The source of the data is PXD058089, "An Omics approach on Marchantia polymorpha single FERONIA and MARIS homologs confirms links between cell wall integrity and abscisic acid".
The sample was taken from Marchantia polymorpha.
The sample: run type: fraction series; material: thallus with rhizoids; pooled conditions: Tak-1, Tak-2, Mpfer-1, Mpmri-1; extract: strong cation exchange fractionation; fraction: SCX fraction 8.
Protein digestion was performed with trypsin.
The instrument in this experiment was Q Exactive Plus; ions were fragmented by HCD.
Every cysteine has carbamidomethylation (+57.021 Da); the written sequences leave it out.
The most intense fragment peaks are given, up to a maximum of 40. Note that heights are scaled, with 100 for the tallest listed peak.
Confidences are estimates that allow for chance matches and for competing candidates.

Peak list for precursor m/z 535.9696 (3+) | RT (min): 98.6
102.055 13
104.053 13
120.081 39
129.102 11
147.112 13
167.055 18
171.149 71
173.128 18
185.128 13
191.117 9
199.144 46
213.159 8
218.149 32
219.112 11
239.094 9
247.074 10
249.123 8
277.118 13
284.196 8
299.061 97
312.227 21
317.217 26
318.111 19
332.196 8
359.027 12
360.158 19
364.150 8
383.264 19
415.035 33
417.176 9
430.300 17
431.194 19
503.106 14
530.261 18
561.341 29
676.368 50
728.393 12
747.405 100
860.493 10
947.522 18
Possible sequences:
1) VVLAFESIADMLVAK: secure
PTMs: none; Formula: C74H124N16O21S; Theoretical neutral mass: 1604.8848 Da; Intensity explained: 75%; Neutral mass: 1604.887 Da
Annotated peaks: y1 (147.112), y2 (218.149), y3 (317.217), y4 (430.300), y5 (561.341), y6 (676.368), y7 (747.405), y8 (860.493), y9 (947.522), b2 (199.144), b3 (312.227), b4 (383.264), y1-H2O (129.102), b7-H2O (728.393), a2 (171.149), int LA (185.128), int AF-CO (191.117), int VL (213.159), int AF (219.112), int DM (247.074), int FE-CO (249.123), int FE (277.118), int VLA (284.196), int ADM (318.111), int LAF (332.196), int DML (360.158), int FES (364.150), int IADM (431.194), imm(E) (102.055), imm(M) (104.053), imm(F) (120.081)